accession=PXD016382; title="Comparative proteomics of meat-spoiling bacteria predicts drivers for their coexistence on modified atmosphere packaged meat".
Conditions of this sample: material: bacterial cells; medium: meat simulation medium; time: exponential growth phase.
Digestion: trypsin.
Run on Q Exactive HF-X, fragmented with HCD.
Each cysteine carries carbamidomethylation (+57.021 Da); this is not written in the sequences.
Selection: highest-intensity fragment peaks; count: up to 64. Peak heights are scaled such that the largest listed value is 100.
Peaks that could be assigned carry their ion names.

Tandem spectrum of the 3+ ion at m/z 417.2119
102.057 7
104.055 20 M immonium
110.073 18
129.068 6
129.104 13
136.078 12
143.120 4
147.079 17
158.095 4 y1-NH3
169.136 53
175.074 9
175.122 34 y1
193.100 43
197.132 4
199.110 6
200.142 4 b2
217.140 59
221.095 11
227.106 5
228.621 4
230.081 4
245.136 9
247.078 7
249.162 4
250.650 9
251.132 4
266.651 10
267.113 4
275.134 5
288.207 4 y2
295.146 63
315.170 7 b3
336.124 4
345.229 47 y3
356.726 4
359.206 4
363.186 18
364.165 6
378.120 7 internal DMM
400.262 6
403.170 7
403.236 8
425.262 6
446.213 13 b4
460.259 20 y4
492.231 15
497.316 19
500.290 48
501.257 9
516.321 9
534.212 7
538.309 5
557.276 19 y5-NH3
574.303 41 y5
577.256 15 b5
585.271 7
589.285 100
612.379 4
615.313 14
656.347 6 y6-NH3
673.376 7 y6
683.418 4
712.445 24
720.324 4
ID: AKDMMVNDGIR (99%)
PTMs: none | Monoisotopic mass: 1248.5955 Da | Precursor error: +14.7 ppm | Cleavages seen: 9 of 10 | Measured neutral mass: 1248.614 Da | Specificity: one end was not made by the enzyme | Order taken from the database: A1-K2